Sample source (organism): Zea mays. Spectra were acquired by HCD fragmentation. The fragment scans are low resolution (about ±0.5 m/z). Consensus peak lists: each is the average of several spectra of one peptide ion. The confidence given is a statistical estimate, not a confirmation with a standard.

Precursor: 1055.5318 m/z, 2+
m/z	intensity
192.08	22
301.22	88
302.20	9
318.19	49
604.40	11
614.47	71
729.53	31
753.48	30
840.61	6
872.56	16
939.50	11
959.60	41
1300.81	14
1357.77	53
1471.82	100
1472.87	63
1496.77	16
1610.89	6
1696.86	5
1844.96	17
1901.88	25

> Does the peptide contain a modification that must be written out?
Modifications to report: none.

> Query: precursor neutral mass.
2109.049 Da, which is the difference m/z − 1.00728 multiplied by 2.

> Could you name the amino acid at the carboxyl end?
Lysine, i.e. K.

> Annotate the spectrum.
301.22: y3
614.47: y6
729.53: y7
1300.81: y13
1357.77: y14
1471.82: y15
1844.96: y18
1901.88: y19
753.48: b7
939.50: b9
1496.77: b15
1696.86: b17
192.08: b2-NH3
1472.87: y15 iso1

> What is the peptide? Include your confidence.
AHGPYINGENVSAADLSLGPK (99%)

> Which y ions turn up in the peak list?
y3, y6, y7, y13, y14, y15, y18 and y19.